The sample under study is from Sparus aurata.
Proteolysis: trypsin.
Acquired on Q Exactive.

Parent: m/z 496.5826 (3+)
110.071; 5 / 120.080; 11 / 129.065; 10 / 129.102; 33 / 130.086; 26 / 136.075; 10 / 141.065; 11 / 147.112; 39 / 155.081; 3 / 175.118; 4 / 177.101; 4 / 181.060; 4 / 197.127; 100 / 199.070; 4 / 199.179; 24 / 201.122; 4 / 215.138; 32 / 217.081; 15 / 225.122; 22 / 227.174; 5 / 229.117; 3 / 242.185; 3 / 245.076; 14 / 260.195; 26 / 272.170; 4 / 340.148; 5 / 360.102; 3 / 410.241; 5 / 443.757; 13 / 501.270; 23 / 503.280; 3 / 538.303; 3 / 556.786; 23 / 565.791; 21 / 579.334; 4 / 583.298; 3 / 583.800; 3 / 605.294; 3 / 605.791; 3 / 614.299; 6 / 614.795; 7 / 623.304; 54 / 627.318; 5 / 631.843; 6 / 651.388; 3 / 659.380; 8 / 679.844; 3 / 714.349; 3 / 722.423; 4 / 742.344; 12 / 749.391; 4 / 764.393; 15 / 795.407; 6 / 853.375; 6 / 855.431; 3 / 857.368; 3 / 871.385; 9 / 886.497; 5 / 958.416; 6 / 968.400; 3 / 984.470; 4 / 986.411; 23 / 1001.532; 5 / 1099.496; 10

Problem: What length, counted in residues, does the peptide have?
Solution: Number of residues: 12.

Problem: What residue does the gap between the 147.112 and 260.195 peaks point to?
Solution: Peak-to-peak difference 113.083; matches leucine or isoleucine (L/I), residue mass 113.084.

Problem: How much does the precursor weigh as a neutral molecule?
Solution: By the relation M = (m/z − 1.00728) × 3, M is 1486.726 Da.

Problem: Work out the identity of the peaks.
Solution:
mz,ion
147.112,y1
260.195,y2
503.280,y4
659.380,y5
443.757,y7^2+
1001.532,y8
501.270,y8^2+
565.791,y9^2+
623.304,y10^2+
679.844,y11^2+
1099.496,b9
129.102,y1-H2O
130.086,y1-NH3
242.185,y2-H2O
556.786,y9-H2O^2+
614.299,y10-H2O^2+
614.795,y10-NH3^2+
225.122,b2-H2O
340.148,b3-H2O
215.138,a2
201.122,internal-LD-CO
217.081,internal-DE-CO
229.117,internal-LD
245.076,internal-DE
360.102,internal-DED

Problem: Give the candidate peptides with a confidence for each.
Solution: ELDEDNIRNELK (0.99)

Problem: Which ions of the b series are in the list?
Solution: b9.